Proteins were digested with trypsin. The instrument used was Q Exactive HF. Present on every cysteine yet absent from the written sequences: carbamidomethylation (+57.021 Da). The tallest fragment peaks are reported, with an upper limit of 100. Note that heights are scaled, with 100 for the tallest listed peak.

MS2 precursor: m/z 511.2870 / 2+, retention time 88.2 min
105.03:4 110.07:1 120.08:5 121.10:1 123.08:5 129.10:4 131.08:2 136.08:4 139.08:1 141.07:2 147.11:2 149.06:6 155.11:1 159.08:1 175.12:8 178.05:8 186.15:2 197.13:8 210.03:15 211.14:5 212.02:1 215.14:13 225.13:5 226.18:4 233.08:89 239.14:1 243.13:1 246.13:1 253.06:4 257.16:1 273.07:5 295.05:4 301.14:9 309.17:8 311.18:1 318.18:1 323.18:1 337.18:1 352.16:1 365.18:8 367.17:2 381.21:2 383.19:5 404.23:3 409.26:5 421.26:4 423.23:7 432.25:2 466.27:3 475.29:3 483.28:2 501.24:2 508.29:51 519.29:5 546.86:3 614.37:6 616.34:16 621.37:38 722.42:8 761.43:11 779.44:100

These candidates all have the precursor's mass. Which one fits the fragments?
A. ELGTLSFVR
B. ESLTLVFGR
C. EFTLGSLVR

A
Matched fragment ions of the b and y series: 8 for A, 1 for B and 1 for C.

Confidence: 0.99
What each peak is: 779.44 y7; 508.29 y4; 621.37 y5; 215.14 a2; 761.43 y7-18; 722.42 y6; 175.12 y1; 383.19 b4-18; 225.13 b2-18; 120.08 imm(F); 421.26 y3; 404.23 y3-17; 131.08 int GT-28; 141.07 int GT-18; 159.08 int GT; 311.18 y5^2; 257.16 y2-17; 243.13 b2